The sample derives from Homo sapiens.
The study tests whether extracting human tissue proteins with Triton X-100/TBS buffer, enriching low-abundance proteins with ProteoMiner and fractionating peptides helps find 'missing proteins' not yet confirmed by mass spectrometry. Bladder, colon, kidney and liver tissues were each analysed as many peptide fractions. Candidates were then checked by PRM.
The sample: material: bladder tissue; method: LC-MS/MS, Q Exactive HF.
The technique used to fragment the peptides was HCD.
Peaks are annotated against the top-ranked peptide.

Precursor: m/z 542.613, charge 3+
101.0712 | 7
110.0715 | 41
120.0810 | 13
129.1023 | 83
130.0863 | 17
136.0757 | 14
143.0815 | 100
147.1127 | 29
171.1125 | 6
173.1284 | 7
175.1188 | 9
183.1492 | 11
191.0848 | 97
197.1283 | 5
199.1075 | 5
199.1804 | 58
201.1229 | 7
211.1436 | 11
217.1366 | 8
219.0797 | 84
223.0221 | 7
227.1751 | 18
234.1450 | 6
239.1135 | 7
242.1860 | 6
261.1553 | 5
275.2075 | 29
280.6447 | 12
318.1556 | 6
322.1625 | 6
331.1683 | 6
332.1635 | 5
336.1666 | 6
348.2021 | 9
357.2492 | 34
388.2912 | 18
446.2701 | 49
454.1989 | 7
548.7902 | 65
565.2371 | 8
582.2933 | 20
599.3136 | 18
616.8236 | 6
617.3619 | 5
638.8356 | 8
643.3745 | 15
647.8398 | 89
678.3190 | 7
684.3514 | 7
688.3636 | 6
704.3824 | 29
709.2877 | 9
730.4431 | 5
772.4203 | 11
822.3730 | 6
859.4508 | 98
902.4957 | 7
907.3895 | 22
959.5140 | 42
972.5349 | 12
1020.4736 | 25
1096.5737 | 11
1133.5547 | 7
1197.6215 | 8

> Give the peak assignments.
110.0715 [H immonium] | 129.1023 [y1-H2O] | 130.0863 [y1-NH3] | 147.1127 [y1] | 171.1125 [internal PT-CO] | 183.1492 [internal IP-CO] | 191.0848 [a2] | 199.1075 [internal PT] | 211.1436 [internal IP] | 219.0797 [b2] | 239.1135 [internal TH] | 242.1860 [internal IK] | 275.2075 [y2] | 318.1556 [internal PTH-H2O] | 332.1635 [b3] | 336.1666 [internal PTH] | 388.2912 [y3] | 548.7902 [y10++] | 565.2371 [internal PTHGGD] | 599.3136 [y11++] | 617.3619 [y5] | 638.8356 [y12-H2O++] | 647.8398 [y12++] | 704.3824 [y13++] | 730.4431 [y6] | 902.4957 [y8] | 959.5140 [y9] | 1096.5737 [y10] | 1197.6215 [y11]

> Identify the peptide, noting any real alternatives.
- SMIPTHGGDINDIKK (0.99)

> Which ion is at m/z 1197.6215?
That peak, m/z 1197.6215, is y11: the last 11 residues (THGGDINDIKK), charge 1+.